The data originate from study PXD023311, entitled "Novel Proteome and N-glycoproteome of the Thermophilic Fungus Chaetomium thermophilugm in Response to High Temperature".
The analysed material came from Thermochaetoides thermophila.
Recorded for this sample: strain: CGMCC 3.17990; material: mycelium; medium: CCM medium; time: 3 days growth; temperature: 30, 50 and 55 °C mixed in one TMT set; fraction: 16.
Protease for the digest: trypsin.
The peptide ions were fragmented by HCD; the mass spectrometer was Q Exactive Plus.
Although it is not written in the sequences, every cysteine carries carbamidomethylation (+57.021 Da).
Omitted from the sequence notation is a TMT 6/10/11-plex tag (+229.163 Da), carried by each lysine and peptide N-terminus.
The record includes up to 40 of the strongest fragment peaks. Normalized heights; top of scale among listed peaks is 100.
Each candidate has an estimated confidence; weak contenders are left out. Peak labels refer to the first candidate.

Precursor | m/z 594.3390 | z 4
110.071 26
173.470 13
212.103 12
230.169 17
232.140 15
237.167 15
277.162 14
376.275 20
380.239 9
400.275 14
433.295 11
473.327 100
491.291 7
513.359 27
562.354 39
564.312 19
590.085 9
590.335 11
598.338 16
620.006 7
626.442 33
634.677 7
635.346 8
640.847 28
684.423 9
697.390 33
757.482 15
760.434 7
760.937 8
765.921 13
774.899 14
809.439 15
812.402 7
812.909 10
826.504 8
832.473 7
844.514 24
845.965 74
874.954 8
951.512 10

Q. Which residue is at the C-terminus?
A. K, lysine.

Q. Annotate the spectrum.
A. y1 (376.275) | y2 (473.327) | y2++ (237.167) | y4 (684.423) | y10++ (640.847) | y11++ (697.390) | y12++ (765.921) | y13++ (809.439) | y14++ (874.954) | b2 (400.275) | b3 (513.359) | b4 (626.442) | b5 (757.482) | b6 (844.514) | b7++ (491.291) | b12++ (760.434) | b14++ (845.965) | b14+++ (564.312) | b16++ (951.512) | b16+++ (634.677) | b6-H2O (826.504) | precursor-NH3++++ (590.085) | int. NP (212.103) | H immonium (110.071) | intact tag (230.169) | precursor-NH3++++ isotope (590.335) | b12++ isotope (760.937)

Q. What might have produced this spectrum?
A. AVILMSHLGRPN[Deamidated]GNPNPK - 0.90

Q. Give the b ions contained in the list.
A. b2, b3, b4, b5, b6, b7, b12, b14 and b16.